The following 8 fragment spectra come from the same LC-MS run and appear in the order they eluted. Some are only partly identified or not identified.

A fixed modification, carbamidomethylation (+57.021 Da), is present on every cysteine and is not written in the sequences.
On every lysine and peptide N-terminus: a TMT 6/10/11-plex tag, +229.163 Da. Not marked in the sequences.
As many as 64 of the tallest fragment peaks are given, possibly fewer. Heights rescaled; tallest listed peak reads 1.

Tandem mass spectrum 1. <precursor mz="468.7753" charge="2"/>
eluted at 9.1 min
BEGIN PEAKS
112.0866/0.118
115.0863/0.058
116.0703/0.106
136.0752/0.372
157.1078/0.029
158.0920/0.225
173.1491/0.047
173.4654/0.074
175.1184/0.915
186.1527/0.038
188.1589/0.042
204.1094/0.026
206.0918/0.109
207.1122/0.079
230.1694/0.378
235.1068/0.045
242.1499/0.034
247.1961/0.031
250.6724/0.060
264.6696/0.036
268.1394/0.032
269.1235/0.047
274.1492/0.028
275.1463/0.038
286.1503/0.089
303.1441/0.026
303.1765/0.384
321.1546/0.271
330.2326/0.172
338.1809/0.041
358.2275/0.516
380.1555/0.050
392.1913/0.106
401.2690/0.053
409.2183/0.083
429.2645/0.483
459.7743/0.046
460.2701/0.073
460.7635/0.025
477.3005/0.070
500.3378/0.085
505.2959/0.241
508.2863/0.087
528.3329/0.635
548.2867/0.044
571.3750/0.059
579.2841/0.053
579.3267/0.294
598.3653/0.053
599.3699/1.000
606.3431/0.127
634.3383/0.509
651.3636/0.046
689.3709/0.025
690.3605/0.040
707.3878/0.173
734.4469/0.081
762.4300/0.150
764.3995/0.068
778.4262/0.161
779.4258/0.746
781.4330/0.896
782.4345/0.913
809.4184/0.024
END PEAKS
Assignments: 599.37 is b5; 175.12 is y1; 528.33 is b4; 358.23 is b2; 230.17 is tag ion; 136.08 is immonium Y; 579.33 is y5; 321.15 is y2-17; 158.09 is y1-17; 330.23 is a2; 762.43 is b6; 112.09 is immonium R-17; 392.19 is y3-17; 500.34 is a4; 409.22 is y3; 207.11 is AY-28 internal; 571.38 is a5; 459.77 is prec-18^2; 235.11 is AY internal; 338.18 is y2; 242.15 is AGI internal; 157.11 is y1-18
Possible sequences:
1. GAGIAYR - very low, 30%
2. something unlisted - moderate, 70%
Measured neutral mass: 935.536 Da

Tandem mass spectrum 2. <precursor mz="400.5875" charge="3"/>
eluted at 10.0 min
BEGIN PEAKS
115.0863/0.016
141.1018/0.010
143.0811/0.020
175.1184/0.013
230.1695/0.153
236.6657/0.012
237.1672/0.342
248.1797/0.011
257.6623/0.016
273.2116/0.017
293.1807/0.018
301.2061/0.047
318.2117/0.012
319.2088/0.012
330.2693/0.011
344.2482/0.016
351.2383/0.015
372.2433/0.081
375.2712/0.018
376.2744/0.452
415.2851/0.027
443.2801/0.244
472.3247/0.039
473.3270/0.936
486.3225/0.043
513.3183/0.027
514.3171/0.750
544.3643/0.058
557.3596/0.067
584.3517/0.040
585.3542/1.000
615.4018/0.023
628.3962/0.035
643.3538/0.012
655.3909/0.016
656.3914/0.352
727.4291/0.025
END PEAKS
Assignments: 585.35 is b4; 473.33 is y2; 376.27 is y1; 656.39 is b5; 237.17 is y2^2; 230.17 is tag ion; 557.36 is a4; 544.36 is y3; 628.40 is a5; 727.43 is b6; 615.40 is y4; 143.08 is AA internal; 115.09 is AA-28 internal; 655.39 is y5-17
Possible sequences:
1. NALGAAPK - very low, 20%
2. NALAGAPK - very low, 5%
3. something unlisted - moderate, 75%
The order of two neighbouring residues is in doubt.
Measured neutral mass: 1198.741 Da

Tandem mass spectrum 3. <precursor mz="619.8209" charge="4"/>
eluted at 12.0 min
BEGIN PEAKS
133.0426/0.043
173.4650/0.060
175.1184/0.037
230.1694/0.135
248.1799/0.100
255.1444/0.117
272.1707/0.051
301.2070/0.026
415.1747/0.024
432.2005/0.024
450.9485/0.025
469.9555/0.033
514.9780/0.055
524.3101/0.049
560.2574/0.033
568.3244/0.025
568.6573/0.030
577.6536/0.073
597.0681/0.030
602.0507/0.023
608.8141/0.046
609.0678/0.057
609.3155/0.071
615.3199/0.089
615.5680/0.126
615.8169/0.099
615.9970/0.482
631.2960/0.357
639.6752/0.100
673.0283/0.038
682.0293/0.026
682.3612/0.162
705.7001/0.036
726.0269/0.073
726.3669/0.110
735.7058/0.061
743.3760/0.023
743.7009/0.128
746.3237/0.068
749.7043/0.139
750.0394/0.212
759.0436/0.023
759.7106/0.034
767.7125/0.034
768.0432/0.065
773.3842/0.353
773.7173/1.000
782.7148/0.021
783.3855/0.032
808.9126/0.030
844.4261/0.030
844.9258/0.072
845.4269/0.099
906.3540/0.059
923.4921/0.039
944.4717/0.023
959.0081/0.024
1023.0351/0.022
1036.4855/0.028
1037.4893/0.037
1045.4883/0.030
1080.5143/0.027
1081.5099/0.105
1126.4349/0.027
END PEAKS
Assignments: nothing assigned
Possible sequences: no confident match
Measured neutral mass: 2475.254 Da

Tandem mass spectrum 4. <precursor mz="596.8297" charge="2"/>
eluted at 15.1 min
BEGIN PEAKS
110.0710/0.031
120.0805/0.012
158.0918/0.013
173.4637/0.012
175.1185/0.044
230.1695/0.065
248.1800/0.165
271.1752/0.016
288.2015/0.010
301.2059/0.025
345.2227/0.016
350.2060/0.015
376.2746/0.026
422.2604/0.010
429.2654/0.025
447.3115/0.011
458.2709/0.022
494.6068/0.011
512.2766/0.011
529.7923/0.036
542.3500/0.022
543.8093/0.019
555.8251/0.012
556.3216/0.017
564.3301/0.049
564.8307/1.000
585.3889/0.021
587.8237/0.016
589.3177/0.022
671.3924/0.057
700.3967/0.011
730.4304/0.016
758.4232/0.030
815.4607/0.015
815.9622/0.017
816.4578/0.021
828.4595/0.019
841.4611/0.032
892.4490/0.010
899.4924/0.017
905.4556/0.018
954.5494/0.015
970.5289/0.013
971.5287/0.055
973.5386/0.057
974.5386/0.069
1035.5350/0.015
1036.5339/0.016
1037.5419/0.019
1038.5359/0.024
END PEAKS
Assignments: 564.83 is prec-64^2; 230.17 is tag ion; 671.39 is b4; 175.12 is y1; 841.46 is b6-64; 758.42 is b5; 301.21 is b1; 429.27 is b2; 542.35 is b3; 458.27 is y4-64; 828.46 is y7-64; 905.46 is b6; 730.43 is a5; 271.18 is y2-17; 587.82 is prec-18^2; 954.55 is b7-64; 158.09 is y1-17; 700.40 is y6-64; 288.20 is y2; 892.45 is y7
Possible sequences:
1. AQLESM(ox)LR - high, 90%
Intensity explained: 64%
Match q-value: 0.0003
Measured neutral mass: 1191.645 Da
Order taken from the database: none

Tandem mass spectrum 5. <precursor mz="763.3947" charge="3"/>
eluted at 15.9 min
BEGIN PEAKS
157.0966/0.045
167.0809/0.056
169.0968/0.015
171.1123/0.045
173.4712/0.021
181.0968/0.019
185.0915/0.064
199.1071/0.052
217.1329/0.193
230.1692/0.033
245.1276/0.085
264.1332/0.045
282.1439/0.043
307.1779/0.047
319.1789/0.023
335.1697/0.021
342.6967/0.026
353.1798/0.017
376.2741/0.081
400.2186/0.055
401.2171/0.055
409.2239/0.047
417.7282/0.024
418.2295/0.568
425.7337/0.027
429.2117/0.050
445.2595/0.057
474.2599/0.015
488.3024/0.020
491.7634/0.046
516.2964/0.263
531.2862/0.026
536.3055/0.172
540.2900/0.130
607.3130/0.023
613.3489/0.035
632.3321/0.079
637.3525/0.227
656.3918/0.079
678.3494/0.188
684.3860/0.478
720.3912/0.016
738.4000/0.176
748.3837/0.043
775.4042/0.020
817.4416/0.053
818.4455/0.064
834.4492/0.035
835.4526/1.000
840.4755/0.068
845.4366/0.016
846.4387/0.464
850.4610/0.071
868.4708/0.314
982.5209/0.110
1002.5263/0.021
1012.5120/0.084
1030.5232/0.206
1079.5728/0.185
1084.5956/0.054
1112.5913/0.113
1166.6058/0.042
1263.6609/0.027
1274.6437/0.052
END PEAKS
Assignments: nothing assigned
Possible sequences: unknown
Measured neutral mass: 2287.162 Da

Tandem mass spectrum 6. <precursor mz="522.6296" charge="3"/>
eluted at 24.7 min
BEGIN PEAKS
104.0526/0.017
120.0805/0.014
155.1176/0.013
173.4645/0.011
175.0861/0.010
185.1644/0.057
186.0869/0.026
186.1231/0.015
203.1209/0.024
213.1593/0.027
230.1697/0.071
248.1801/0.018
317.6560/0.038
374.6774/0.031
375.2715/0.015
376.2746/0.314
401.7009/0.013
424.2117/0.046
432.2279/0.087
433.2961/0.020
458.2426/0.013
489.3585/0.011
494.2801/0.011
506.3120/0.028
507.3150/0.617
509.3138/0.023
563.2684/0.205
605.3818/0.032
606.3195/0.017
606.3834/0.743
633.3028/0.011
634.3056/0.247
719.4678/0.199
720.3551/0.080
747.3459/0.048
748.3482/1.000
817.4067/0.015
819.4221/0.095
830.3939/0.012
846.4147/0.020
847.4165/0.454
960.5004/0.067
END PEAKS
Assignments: 748.35 is b5; 606.38 is y3; 507.32 is y2; 847.42 is b6; 376.27 is y1; 634.31 is b4; 563.27 is b3; 719.47 is y4; 819.42 is a6; 432.23 is b2; 720.36 is a5; 230.17 is tag ion; 960.50 is b7; 185.16 is VI-28 internal; 213.16 is VI internal; 186.09 is AN internal; 104.05 is immonium M; 830.39 is b6-17
Possible sequences:
1. SDMANVIVMK - very high, 99%
Intensity explained: 90%
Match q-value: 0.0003
Measured neutral mass: 1564.867 Da
Order taken from the database: S1-D2

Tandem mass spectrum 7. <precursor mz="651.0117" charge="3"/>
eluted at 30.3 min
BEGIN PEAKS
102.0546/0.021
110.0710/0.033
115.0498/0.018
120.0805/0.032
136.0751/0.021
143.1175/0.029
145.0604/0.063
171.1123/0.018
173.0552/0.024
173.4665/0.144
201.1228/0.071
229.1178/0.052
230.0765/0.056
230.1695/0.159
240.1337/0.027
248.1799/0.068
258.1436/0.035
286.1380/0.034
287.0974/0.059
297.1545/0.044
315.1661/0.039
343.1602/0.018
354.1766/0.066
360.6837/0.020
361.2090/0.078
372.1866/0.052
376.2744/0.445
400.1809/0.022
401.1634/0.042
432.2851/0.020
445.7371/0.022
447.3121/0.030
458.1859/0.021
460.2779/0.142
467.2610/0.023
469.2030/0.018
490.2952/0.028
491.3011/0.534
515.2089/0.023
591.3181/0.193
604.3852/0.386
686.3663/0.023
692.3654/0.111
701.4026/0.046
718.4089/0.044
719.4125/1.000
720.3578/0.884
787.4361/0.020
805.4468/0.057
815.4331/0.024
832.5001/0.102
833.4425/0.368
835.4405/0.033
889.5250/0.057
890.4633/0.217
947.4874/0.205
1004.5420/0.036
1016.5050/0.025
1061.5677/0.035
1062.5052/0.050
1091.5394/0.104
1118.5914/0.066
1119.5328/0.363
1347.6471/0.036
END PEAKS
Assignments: nothing assigned
Possible sequences: no confident match
Measured neutral mass: 1950.013 Da

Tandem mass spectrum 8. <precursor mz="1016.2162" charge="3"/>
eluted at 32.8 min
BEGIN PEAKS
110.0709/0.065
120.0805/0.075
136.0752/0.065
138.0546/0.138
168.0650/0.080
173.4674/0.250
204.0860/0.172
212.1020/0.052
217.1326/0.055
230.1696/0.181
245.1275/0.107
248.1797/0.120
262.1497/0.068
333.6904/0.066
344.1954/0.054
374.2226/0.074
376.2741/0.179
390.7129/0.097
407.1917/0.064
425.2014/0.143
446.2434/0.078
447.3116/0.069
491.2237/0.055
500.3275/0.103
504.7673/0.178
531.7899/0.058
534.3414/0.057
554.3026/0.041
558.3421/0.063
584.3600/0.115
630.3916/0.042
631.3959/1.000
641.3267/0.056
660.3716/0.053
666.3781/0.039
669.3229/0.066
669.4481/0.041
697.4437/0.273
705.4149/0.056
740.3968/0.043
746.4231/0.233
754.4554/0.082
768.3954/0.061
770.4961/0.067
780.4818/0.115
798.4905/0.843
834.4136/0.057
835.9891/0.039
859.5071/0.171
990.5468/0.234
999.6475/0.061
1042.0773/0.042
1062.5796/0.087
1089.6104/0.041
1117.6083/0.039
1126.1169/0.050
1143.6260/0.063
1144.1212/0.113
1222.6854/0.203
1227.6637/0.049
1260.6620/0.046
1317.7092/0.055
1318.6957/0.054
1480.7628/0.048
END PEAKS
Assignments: nothing assigned
Possible sequences: no peptide assigned
Measured neutral mass: 3045.627 Da

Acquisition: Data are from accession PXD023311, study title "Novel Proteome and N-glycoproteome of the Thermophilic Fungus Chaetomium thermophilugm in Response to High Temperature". The sample is from Thermochaetoides thermophila. Recorded for this sample: strain: CGMCC 3.17990; material: mycelium; medium: CCM medium; time: 3 days growth; temperature: 30, 50 and 55 °C mixed in one TMT set; fraction: 12. Proteins were subjected to digestion with trypsin. MS/MS on Q Exactive Plus, fragmentation by HCD.